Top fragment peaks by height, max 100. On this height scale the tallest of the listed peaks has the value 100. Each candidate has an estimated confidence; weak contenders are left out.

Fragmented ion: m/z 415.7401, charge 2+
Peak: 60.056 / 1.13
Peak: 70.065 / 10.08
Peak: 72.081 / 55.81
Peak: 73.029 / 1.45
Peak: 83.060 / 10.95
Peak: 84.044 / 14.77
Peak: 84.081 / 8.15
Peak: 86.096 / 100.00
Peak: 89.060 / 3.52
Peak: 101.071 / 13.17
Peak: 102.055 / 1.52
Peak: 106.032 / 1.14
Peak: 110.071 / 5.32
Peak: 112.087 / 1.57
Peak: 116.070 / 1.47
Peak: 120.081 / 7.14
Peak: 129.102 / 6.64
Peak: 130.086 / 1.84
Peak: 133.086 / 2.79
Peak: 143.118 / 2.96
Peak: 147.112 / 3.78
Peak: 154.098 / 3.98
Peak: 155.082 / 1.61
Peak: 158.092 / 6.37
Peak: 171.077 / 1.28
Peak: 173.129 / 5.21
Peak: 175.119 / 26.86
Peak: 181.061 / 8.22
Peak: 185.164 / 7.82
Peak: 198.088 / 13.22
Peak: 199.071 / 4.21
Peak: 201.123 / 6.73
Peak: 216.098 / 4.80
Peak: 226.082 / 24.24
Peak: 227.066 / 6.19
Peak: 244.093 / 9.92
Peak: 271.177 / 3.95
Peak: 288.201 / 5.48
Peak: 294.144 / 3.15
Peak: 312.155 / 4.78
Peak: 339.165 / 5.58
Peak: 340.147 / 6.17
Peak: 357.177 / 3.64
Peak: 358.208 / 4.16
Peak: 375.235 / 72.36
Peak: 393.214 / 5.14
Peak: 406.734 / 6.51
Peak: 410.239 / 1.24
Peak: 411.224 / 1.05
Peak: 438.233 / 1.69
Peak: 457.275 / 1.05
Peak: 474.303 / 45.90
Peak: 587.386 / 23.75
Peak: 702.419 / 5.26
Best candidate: QDLVSLR
Confidence: near certain
Mods: none
Formula: C35H63N11O12
Theoretical neutral mass: 829.4658 Da
Share of listed intensity explained: 79%
Backbone bonds with an ion: 6 of 6
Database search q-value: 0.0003
Neutral mass: 829.466 Da
Labelled peaks:
72.081  imm. V
84.044  imm. Q-NH3
86.096  imm. L/I
101.071  a1
112.087  imm. R-NH3
158.092  y1-NH3
173.129  int SL-CO
175.119  y1
201.123  int SL
216.098  a2
226.082  b2-H2O
227.066  b2-NH3
244.093  b2
271.177  y2-NH3
288.201  y2
339.165  b3-H2O
340.147  b3-NH3
357.177  b3
358.208  y3-NH3
375.235  y3
406.734  precursor-H2O++
438.233  b4-H2O
457.275  y4-NH3
474.303  y4
587.386  y5
702.419  y6

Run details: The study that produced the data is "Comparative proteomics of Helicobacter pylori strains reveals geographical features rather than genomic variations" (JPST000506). The sample: organism: Helicobacter pylori. The protein sample was treated with trypsin for digestion.